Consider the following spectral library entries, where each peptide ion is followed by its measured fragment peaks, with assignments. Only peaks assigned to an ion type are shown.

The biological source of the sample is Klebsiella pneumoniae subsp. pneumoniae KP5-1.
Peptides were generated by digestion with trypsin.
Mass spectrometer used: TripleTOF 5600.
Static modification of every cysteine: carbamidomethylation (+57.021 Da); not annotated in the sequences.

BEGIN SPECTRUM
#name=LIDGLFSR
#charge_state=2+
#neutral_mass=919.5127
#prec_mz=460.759
m/z,Intensity,Ion
175.1172,0.02,y(1)+
199.1816,0.23,a(2)+
227.1774,0.07,b(2)+
409.2177,0.07,y(3)+
451.7374,0.02,parent-H2O++
522.2952,0.03,y(4)+
579.3028,0.12,y(5)+
694.3364,1.00,y(6)+
807.4061,0.13,y(7)+
END SPECTRUM
Probability correct: 95%

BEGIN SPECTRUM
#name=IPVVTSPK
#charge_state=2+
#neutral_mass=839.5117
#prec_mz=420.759
m/z,Intensity,Ion
183.1474,0.07,a(2)+
197.1241,0.10,PV internal
211.1383,0.04,b(2)+
244.1640,0.07,y(2)+
331.1894,0.05,y(3)+
364.2204,1.00,y(7)++
432.2364,0.12,y(4)+
531.3037,0.22,y(5)+
579.3367,0.03,b(6)-H2O+
597.3405,0.05,b(6)+
630.3807,0.45,y(6)+
727.4238,0.74,y(7)+
END SPECTRUM
Probability correct: 99%